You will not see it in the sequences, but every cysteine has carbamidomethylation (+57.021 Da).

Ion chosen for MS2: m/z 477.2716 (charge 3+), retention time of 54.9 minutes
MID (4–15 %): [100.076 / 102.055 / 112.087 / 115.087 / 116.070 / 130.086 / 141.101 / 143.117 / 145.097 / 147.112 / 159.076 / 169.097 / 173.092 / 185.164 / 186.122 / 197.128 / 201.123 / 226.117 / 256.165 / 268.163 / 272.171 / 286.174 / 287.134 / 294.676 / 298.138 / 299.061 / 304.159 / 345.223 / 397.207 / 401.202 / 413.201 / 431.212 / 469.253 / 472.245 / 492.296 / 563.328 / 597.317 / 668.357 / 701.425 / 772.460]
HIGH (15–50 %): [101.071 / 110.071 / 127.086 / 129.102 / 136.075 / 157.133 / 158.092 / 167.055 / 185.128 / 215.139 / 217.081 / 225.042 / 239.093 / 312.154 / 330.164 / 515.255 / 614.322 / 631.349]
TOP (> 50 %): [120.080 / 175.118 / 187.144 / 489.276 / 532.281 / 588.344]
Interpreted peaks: no ion series assigned
Match: unassigned
Measured neutral mass: 1428.793 Da

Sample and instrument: Peptides were produced with trypsin as the protease. Fragmentation by HCD.